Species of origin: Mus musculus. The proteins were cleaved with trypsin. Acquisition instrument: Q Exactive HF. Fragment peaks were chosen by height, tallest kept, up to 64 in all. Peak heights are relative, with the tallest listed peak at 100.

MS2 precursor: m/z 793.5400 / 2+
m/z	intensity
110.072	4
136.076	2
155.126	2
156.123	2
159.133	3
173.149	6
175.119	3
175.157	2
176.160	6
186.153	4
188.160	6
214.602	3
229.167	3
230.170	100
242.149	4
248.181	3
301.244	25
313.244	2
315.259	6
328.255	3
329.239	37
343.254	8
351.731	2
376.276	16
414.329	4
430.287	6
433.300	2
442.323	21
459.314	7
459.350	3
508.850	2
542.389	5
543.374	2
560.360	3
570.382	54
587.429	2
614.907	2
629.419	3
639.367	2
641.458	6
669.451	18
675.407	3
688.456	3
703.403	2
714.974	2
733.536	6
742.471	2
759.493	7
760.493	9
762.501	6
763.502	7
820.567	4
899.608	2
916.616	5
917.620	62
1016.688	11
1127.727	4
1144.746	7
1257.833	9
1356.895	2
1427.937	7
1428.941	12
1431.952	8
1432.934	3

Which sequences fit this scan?
1. [TMT6plex]-VIQVPSK[TMT6plex]K[TMT6plex] [0.99]

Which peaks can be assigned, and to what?
- 230.17: tag ion
- 242.15: IQ internal
- 301.24: a1
- 329.24: b1
- 376.28: y1
- 414.33: a2
- 442.32: b2
- 459.31: y4(2+)
- 508.85: y5(2+)
- 542.39: a3
- 570.38: b3
- 629.42: y7(2+)
- 641.46: a4
- 669.45: b4
- 733.54: y2
- 820.57: y3
- 899.61: y4-H2O
- 917.62: y4
- 1016.69: y5
- 1127.73: y6-NH3
- 1144.75: y6
- 1257.83: y7

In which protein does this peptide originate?
Selenium-binding protein 2 (Selenbp2, Q63836), residues 290 to 297 (shared; other genes: 1).

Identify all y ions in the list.
y1, y2, y3, y4, y5, y6 and y7.

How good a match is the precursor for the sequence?
From the calculated m/z, 793.5341, an error of +7.5 ppm follows.